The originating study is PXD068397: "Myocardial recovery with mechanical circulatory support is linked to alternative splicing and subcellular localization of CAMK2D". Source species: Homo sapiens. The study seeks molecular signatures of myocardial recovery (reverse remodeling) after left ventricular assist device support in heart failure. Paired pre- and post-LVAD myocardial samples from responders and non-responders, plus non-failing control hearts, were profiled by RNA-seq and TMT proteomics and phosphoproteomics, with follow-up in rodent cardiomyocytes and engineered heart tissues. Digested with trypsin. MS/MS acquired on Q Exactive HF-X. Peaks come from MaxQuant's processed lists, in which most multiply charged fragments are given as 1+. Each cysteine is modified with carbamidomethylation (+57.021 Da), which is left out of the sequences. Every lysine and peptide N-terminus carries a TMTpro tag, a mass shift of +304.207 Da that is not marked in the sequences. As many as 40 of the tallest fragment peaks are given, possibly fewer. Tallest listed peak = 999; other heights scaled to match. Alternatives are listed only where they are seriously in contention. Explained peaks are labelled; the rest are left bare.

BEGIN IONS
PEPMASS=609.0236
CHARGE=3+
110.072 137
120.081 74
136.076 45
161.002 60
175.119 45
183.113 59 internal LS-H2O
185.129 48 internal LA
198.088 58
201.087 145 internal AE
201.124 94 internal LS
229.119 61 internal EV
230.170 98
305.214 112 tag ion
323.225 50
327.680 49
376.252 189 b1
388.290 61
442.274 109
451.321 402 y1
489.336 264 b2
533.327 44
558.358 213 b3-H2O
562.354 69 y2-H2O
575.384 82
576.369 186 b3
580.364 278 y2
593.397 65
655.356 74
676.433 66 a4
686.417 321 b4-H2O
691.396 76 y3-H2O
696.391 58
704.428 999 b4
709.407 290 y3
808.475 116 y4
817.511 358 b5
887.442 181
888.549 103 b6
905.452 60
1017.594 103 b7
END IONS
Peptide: ALSQLAEVEEK (0.99)
Modifications: only the fixed ones
Monoisotopic mass: 1824.0490 Da
Mass error: -0.0 ppm
Matched intensity: 77%
Bonds covered: 10 of 10
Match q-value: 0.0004
Neutral mass: 1824.049 Da
Stretches of unproven order: none